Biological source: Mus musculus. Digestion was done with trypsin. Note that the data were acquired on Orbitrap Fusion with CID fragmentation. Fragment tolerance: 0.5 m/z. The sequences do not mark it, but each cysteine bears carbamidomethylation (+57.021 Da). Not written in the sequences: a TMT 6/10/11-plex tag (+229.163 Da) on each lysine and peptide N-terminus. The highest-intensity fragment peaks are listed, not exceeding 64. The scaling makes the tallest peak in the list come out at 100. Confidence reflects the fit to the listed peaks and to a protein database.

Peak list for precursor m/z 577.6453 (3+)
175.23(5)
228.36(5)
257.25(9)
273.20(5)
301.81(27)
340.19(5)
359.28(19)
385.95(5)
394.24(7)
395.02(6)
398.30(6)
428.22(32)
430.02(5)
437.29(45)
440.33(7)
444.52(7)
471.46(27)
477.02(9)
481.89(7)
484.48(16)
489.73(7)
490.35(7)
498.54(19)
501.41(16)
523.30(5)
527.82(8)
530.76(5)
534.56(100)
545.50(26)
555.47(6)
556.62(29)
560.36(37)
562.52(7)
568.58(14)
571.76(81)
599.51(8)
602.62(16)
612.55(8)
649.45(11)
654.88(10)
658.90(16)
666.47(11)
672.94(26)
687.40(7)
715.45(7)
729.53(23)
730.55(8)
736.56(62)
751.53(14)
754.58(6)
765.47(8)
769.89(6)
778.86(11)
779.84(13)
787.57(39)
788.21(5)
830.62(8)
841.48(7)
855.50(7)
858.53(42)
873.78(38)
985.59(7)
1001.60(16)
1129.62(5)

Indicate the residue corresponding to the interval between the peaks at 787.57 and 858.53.
A residue mass of 71.04, that of alanine (A), matches the observed gap of 70.96.

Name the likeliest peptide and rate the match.
QIMQGAHSDFIVR
Estimated confidence: firm

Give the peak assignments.
175.23: y1; 257.25: y2-NH3; 301.81: b3^2+; 430.02: b6^2+; 437.29: y7^2+; 471.46: b2; 498.54: b7^2+; 501.41: y9^2+; 534.56: y4; 556.62: y10-H2O^2+; 571.76: precursor-H2O^3+; 599.51: b9^2+; 602.62: b3; 649.45: y5; 672.94: b10^2+; 687.40: y12^2+; 729.53: b11^2+; 736.56: y6; 778.86: b12^2+; 787.57: b5; 858.53: b6; 873.78: y7; 1001.60: y9; 1129.62: y10

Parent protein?
cGMP-dependent protein kinase 1 (Prkg1, P0C605), residues 411 to 423.

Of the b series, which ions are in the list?
b2, b3, b5, b6, b7, b9, b10, b11 and b12.

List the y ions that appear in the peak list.
y1, y4, y5, y6, y7, y9, y10 and y12.

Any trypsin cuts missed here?
Missed sites: 0.